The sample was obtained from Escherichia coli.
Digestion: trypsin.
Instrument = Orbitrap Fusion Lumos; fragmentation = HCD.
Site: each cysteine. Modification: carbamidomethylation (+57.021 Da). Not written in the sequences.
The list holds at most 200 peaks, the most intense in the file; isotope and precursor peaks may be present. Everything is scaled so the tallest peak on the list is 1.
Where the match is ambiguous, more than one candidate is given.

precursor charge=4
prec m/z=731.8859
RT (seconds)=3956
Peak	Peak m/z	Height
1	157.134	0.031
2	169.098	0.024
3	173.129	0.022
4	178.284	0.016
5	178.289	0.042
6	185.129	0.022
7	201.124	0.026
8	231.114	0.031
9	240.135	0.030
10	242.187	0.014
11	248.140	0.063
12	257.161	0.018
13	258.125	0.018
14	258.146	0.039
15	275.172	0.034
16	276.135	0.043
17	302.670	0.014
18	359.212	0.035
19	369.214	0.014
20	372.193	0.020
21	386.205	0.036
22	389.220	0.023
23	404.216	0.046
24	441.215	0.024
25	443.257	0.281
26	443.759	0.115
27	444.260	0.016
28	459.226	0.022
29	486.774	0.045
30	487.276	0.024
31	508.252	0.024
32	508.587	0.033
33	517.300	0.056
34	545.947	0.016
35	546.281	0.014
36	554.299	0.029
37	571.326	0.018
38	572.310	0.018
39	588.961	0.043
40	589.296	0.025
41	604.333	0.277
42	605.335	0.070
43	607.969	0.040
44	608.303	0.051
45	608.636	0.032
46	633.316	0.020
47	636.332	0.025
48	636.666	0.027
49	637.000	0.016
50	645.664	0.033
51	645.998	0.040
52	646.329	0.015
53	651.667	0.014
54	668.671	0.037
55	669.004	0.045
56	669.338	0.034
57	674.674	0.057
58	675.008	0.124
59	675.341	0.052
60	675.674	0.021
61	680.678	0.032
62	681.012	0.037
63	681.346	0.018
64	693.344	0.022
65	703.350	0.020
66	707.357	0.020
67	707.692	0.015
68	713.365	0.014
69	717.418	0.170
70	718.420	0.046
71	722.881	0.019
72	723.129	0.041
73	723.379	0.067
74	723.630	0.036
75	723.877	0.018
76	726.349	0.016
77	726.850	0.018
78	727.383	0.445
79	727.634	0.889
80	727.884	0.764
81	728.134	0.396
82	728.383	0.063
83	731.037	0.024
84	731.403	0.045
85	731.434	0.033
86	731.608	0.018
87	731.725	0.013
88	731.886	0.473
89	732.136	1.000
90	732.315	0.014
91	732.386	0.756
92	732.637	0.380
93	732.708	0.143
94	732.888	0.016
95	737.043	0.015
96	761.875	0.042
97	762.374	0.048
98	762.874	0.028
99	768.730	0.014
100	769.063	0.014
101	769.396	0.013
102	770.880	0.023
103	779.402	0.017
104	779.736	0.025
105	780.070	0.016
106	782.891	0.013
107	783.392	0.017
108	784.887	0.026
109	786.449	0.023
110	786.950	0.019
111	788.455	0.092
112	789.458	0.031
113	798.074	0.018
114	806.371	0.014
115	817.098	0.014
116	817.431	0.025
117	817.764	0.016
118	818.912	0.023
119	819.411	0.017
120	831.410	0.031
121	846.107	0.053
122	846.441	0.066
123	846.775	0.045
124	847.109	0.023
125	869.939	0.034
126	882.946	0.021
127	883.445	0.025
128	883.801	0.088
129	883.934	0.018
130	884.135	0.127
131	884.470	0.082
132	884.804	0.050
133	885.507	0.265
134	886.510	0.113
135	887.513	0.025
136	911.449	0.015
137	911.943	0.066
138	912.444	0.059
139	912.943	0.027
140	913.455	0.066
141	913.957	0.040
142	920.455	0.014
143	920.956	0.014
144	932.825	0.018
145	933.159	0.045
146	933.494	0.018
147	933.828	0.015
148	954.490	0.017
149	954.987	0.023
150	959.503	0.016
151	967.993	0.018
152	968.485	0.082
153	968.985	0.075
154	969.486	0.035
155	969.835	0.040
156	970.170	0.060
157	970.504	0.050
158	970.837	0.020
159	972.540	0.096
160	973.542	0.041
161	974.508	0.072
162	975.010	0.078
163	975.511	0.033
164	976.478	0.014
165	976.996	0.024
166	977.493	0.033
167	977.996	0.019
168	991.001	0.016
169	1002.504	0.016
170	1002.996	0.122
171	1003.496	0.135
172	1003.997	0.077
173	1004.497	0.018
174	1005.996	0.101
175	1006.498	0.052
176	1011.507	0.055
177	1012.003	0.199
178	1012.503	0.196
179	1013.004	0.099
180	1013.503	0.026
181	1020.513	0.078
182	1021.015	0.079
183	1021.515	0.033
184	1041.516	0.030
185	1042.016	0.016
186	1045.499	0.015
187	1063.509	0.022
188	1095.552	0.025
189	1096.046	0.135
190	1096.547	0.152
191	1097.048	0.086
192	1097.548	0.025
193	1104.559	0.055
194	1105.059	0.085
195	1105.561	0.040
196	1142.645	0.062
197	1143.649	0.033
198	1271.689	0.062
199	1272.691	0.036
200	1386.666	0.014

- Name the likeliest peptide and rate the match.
  QFLSLMEKPDVDHIEGLSPAISIEQK - 0.99

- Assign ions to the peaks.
  internal-AI-CO 157.134
internal-PA 169.098
internal-LS-CO 173.129
internal-AI 185.129
internal-LS 201.124
a2 248.140
y2-H2O 257.161
b2-H2O 258.125
y2-NH3 258.146
y2 275.172
b2 276.135
y5++ 302.670
y6++ 359.212
internal-LSPA 369.214
b3-NH3 372.193
y3-H2O 386.205
b3 389.220
y3 404.216
y8++ 443.257
y8++ 13C 443.759
y8++ 13C2 444.260
b4-NH3 459.226
y9++ 486.774
y9++ 13C 487.276
y4 517.300
b5-H2O 571.326
b5-NH3 572.310
y5 604.333
y5 13C 605.335
b17+++ 651.667
b18+++ 680.678
b18+++ 13C 681.012
b18+++ 13C2 681.346
b12-H2O++ 693.344
b6-NH3 703.350
y6 717.418
y6 13C 718.420
prec-H2O++++ 727.383
prec-NH3++++ 727.634
prec-NH3++++ 13C 727.884
prec-NH3++++ 13C2 728.134
prec-NH3++++ 13C3 728.383
prec++++ 731.886
prec++++ 13C 732.136
prec++++ 13C2 732.386
prec++++ 13C3 732.637
b13-H2O++ 761.875
b13-NH3++ 762.374
b13-NH3++ 13C 762.874
b13++ 770.880
y21+++ 779.402
y21+++ 13C 779.736
y21+++ 13C2 780.070
y7 788.455
y7 13C 789.458
y22+++ 817.098
y22+++ 13C 817.431
y22+++ 13C2 817.764
b14-NH3++ 818.912
b14-NH3++ 13C 819.411
b7-H2O 831.410
y23+++ 846.107
y23+++ 13C 846.441
y23+++ 13C2 846.775
y23+++ 13C3 847.109
b15-H2O++ 882.946
b15-H2O++ 13C 883.445
y24+++ 883.801
y24+++ 13C 884.135
y24+++ 13C2 884.470
y24+++ 13C3 884.804
y8 885.507
y8 13C 886.510
y8 13C2 887.513
b16-H2O++ 911.449
b16-NH3++ 911.943
b16-NH3++ 13C 912.444
b16-NH3++ 13C2 912.943
b16++ 920.455
b16++ 13C 920.956
y25+++ 932.825
y25+++ 13C 933.159
y25+++ 13C2 933.494
y25+++ 13C3 933.828
b8-H2O 959.503
b17-H2O++ 967.993
b17-NH3++ 968.485
b17-NH3++ 13C 968.985
b17-NH3++ 13C2 969.486
y9 972.540
y9 13C 973.542
y18++ 974.508
y18++ 13C 975.010
prec+++ 975.511
b17++ 976.996
b17++ 13C 977.493
b17++ 13C2 977.996
b18-H2O++ 1011.507
b18-NH3++ 1012.003
b18-NH3++ 13C 1012.503
b18-NH3++ 13C2 1013.004
b18-NH3++ 13C3 1013.503
b18++ 1020.513
b18++ 13C 1021.015
b18++ 13C2 1021.515
b20-H2O++ 1095.552
b20-NH3++ 1096.046
b20-NH3++ 13C 1096.547
b20-NH3++ 13C2 1097.048
b20-NH3++ 13C3 1097.548
b20++ 1104.559
b20++ 13C 1105.059
b20++ 13C2 1105.561
y11 1142.645
y11 13C 1143.649
y12 1271.689
y12 13C 1272.691
b12-NH3 1386.666

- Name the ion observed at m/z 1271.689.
  The ion y12 accounts for m/z 1271.689: the last 12 residues (EGLSPAISIEQK), charge 1+.